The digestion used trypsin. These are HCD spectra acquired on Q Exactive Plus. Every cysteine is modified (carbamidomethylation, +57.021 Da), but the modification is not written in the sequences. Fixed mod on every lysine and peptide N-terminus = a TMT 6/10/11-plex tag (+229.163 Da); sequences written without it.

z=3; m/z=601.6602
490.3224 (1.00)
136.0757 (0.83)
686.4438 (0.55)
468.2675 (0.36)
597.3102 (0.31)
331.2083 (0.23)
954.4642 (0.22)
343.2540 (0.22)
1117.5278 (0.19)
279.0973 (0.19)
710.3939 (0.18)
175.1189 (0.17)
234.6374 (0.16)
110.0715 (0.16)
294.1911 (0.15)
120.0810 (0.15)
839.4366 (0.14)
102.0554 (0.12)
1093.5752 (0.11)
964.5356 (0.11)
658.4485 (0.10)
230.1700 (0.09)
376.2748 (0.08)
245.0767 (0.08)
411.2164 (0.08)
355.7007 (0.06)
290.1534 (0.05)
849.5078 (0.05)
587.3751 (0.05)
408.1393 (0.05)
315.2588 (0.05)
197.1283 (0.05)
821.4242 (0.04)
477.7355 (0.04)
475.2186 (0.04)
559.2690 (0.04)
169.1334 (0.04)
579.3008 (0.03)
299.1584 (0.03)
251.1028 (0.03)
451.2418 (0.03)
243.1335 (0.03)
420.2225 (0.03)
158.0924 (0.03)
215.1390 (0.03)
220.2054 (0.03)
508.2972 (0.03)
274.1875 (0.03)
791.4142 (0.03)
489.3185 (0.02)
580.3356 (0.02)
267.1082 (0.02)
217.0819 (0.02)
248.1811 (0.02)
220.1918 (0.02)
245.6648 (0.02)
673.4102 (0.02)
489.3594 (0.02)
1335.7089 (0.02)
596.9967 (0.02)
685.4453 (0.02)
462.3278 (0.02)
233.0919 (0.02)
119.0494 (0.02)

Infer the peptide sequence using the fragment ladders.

The precursor sits at m/z 601.6602 with charge 3+, so the neutral mass is 1801.959 Da.

y-ion series, C-terminus onward, starting at 19.018 (water plus a proton):
y1 175.1189: +156.1011 = R
y2 274.1875: +99.0686 = V
y3 331.2083: +57.0208 = G
y4 468.2675: +137.0592 = H
y5 597.3102: +129.0427 = E
y6 710.3939: +113.0837 = L/I
y7 839.4366: +129.0427 = E
y8 954.4642: +115.0276 = D
y9 1117.5278: +163.0636 = Y
Difference between MH+ and the last y ion: 685.44 = an unread stretch

The b-ion series, read from the N-terminus, with a start of 1.007 (one proton):
b1 343.2540: +342.2467 = L/I with the terminal +229.16
b2 490.3224: +147.0684 = F
b3 587.3751: +97.0527 = P
b4 686.4438: +99.0687 = V
b5 849.5078: +163.0640 = Y
b6 964.5356: +115.0278 = D
b7 1093.5752: +129.0396 = E
b9 1335.7089: +242.1337 = a gap consistent with E + L/I

The peptide IFPVYDELEHGVR is the match, with a theoretical mass of 1801.957 Da. The mass differences alone cannot distinguish L from I.

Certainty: 99%
Interpreted peaks: 490.3224 b2, 136.0757 immonium Y, 686.4438 b4, 468.2675 y4, 597.3102 y5, 331.2083 y3, 954.4642 y8, 343.2540 b1, 1117.5278 y9, 279.0973 internal YD, 710.3939 y6, 175.1189 y1, 234.6374 y4++, 110.0715 immonium H, 120.0810 immonium F, 839.4366 y7, 102.0554 immonium E, 1093.5752 b7, 964.5356 b6, 658.4485 a4, 230.1700 tag ion, 245.0767 internal DE, 411.2164 y7-H2O++, 355.7007 y6++, 290.1534 y5-H2O++, 849.5078 b5, 587.3751 b3, 408.1393 internal YDE, 315.2588 a1, 197.1283 internal PV, 821.4242 y7-H2O, 477.7355 y8++, 475.2186 internal PVYD, 559.2690 y9++, 169.1334 internal PV-CO, 579.3008 y5-H2O, 299.1584 y5++, 251.1028 internal YD-CO, 451.2418 y4-NH3, 243.1335 internal EL, 420.2225 y7++, 158.0924 y1-NH3, 215.1390 internal EL-CO, 274.1875 y2, 267.1082 internal EH, 217.0819 internal DE-CO, 1335.7089 b9, 462.3278 a2